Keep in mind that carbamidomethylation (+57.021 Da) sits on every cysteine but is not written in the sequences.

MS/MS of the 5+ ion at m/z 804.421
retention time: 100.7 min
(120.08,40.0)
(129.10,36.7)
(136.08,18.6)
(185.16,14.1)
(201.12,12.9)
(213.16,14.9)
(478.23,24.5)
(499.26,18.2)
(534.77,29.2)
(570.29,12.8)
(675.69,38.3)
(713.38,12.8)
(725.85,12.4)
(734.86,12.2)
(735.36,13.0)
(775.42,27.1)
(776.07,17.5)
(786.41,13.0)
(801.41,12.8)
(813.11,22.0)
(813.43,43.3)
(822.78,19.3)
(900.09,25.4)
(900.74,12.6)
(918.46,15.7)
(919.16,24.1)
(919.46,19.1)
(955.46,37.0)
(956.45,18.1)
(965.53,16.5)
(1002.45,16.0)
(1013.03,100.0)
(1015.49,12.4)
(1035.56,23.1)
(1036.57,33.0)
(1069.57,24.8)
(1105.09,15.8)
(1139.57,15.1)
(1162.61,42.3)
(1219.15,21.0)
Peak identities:
imm. F: 120.08
internal-VI-28: 185.16
internal-SI: 201.12
internal-VI: 213.16
b(9)^2: 478.23
b(10)^2: 534.77
b(11)^2: 570.29
y(17)^3: 675.69
y(18)^3: 713.38
b(15)-18^2: 725.85
b(15)^2: 734.86
b(15)^2 13C: 735.36
y(20)^3: 775.42
y(21)^3: 813.11
b(9): 955.46
y(17)^2: 1013.03
y(18)^2: 1069.57
y(19)^2: 1105.09
b(11): 1139.57
y(20)^2: 1162.61
y(21)^2: 1219.15
Interpretation: TNDRPSIGNLAGANSLLN(deam)ALPEEVIQHTFNLKSQQAR
Confidence: highly likely, 85%
Calculated mass: 4017.0668 Da | Explained intensity: 58% | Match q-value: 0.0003 | Precursor neutral mass: 4017.069 Da | Residues the ladder does not order: T1-N9, G12-S15, P21-R37

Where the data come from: Sample details: material: tempeh; extract: SDS lysate, S-Trap tryptic peptides. The proteins underwent trypsin digestion. How were the spectra acquired? On Orbitrap Exploris 480, using HCD.